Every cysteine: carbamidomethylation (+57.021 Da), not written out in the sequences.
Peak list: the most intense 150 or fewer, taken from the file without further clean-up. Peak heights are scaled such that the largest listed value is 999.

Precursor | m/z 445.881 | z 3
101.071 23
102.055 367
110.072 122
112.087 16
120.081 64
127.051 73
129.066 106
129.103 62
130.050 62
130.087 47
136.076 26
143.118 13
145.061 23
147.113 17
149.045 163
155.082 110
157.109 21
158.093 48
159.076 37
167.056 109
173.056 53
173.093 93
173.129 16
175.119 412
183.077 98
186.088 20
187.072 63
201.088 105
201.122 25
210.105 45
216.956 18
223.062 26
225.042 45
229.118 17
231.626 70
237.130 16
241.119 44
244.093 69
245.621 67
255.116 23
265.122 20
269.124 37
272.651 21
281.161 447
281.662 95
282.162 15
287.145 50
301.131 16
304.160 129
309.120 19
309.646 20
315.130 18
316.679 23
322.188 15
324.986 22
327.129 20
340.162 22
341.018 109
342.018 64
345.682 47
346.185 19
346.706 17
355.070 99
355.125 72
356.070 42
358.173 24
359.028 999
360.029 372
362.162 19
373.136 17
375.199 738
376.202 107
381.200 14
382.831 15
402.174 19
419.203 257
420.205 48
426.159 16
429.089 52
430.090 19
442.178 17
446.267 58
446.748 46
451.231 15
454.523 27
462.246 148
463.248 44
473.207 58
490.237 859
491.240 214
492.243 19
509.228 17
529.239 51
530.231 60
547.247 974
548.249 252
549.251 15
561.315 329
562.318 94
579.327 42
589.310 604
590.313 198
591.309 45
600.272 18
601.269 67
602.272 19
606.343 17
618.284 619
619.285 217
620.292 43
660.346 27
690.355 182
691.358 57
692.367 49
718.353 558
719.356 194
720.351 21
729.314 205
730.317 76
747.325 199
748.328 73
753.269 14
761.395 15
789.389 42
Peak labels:
  101.071 internal AG-CO
  102.055 E immonium
  112.087 R-NH3 immonium
  120.081 F immonium
  129.066 internal AG
  145.061 internal GD-CO
  157.109 y1-H2O
  158.093 y1-NH3
  159.076 internal DA-CO
  173.056 internal GD
  173.093 internal EA-CO
  175.119 y1
  183.077 internal EA-H2O
  187.072 internal DA
  201.088 internal EA
  201.122 internal VE-CO
  210.105 b3^2+
  229.118 internal VE
  244.093 internal AGD
  245.621 b4^2+
  265.122 y5-H2O^2+
  301.131 y6-NH3^2+
  304.160 y2
  309.646 y6^2+
  315.130 internal AGDA
  358.173 y3-NH3
  373.136 internal EAGD
  375.199 y3
  376.202 y3 M+1
  402.174 b3-NH3
  419.203 b3
  420.205 b3 M+1
  462.246 a4
  463.248 a4 M+1
  490.237 b4
  491.240 b4 M+1
  492.243 b4 M+2
  529.239 y5-H2O
  547.247 y5
  548.249 y5 M+1
  549.251 y5 M+2
  561.315 a5
  562.318 a5 M+1
  589.310 b5
  590.313 b5 M+1
  600.272 y6-H2O
  618.284 y6
  619.285 y6 M+1
  620.292 y6 M+2
  690.355 a6
  691.358 a6 M+1
  692.367 a6 M+2
  718.353 b6
  719.356 b6 M+1
  729.314 y7-H2O
  730.317 y7-H2O M+1
  747.325 y7
  748.328 y7 M+1
  761.395 a7
  789.389 b7
Match: FRDAVEAGDAER
Estimated confidence: 99%
Mods: none
Elemental formula: C55H86N18O21
Theoretical neutral mass: 1334.6215 Da
Explained intensity: 68%
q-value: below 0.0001
From protein: Small ribosomal subunit protein bS20 (rpsT, Q0RP83)
Protein positions: 49-60
Protein's organism: Frankia alni
Observed mass: 1334.621 Da

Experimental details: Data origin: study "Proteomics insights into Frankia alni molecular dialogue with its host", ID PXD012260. The sample comes from Frankia alni ACN14a. Peptides were generated by digestion with trypsin. The spectra were recorded on Q Exactive.